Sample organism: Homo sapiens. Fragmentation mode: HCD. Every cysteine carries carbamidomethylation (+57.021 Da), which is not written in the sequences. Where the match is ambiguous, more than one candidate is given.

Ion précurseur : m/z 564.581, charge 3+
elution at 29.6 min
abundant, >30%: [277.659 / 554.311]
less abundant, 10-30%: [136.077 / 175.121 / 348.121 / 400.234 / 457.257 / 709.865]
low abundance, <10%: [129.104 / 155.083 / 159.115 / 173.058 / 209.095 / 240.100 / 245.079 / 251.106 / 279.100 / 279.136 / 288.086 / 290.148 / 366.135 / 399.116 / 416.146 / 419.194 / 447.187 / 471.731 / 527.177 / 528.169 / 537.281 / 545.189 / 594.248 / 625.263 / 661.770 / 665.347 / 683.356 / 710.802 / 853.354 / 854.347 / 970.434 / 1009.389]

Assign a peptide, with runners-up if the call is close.
YDSVEQDGDEPGPQR (99%)

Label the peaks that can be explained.
136.077 imm Y
155.083 PG internal
173.058 DG internal
175.121 y1
245.079 DE internal
251.106 a2
277.659 y5^2+
279.100 b2
288.086 DGD internal
348.121 b3-H2O
366.135 b3
400.234 y3
416.146 QDGD internal
447.187 b4-H2O
457.257 y4
537.281 y5-NH3
554.311 y5
594.248 b5
665.347 y6-H2O
683.356 y6
970.434 y9
1009.389 b9